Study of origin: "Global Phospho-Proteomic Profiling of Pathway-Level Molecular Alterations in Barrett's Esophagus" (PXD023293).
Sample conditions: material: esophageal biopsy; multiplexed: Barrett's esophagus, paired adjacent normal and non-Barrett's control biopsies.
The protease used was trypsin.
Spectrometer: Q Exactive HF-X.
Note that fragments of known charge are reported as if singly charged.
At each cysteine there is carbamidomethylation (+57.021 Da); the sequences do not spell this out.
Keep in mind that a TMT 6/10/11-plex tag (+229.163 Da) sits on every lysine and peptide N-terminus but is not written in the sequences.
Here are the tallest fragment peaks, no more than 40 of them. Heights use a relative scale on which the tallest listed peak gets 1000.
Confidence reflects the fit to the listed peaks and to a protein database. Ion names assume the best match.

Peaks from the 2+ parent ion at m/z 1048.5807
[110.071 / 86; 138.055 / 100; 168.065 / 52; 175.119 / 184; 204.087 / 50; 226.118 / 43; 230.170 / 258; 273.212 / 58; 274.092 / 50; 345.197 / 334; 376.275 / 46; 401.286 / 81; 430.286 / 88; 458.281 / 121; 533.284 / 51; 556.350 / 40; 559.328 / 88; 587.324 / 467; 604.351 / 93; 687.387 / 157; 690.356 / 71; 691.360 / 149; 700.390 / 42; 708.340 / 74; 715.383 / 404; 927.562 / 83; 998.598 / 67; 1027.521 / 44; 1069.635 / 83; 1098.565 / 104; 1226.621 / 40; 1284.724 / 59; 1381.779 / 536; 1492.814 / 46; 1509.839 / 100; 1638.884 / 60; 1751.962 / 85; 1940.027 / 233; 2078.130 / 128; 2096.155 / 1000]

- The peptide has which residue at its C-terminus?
  Arginine, i.e. R.

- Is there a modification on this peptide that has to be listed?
  No.

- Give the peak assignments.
  y1: 175.119
int(QP): 226.118
tag ion: 230.170
b1: 345.197
y3: 401.286
a2: 430.286
b2: 458.281
a3: 559.328
b3: 587.324
a4: 687.387
b4: 715.383
y8: 927.562
y9: 998.598
b7: 1027.521
y10: 1069.635
b8: 1098.565
b10: 1226.621
y12: 1284.724
y13: 1381.779
y14-NH3: 1492.814
y14: 1509.839
y15: 1638.884
y16: 1751.962
parent: 2096.155

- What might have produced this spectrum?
  * DLEQPSQAAGINLEIIR (confidence 99%)